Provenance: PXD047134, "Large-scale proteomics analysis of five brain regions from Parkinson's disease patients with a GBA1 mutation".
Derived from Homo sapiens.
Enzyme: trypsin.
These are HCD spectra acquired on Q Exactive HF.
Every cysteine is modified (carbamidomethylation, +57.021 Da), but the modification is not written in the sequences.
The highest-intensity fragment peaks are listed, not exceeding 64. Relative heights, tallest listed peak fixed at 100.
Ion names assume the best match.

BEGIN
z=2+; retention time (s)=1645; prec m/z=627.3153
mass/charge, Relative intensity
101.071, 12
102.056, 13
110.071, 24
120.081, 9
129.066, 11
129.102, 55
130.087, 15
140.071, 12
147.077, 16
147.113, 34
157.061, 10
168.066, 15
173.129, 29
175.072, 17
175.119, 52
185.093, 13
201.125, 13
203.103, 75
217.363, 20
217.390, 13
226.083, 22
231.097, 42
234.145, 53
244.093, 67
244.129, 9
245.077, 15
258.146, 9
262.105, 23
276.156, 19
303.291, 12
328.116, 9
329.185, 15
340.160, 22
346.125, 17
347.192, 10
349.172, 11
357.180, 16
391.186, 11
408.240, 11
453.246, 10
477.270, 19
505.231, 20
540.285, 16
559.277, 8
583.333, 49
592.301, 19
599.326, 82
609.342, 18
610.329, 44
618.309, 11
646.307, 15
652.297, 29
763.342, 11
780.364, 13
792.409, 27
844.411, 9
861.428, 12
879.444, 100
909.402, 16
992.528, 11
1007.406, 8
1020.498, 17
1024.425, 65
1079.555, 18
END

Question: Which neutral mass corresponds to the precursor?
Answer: 1252.616 Da [(m/z − 1.00728) × 2].

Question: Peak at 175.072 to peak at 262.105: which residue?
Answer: The peaks are 87.033 apart, matching serine (S) with residue mass 87.032.

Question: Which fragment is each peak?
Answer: 147.113 (y1), 234.145 (y2), 349.172 (y3), 477.270 (y4), 592.301 (y5), 792.409 (y7), 879.444 (y8), 992.528 (y9), 1079.555 (y10), 540.285 (y10(2+)), 175.072 (b2), 262.105 (b3), 1020.498 (b10), 129.102 (y1-H2O), 130.087 (y1-NH3), 861.428 (y8-H2O), 157.061 (b2-H2O), 244.093 (b3-H2O), 357.180 (b4-H2O), 147.077 (a2), 618.309 (prec-H2O(2+))

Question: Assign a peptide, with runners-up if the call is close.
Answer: SSSISSIDKDSK
Confidence in the match: very high
Looks chimeric with: TEDEQFNDEK, charge 2, m/z 627.76; its peaks: 231.097 (b2), 276.156 (y2), 346.125 (b3), 391.186 (y3), 652.297 (y5), 909.402 (y7), 1024.425 (y8)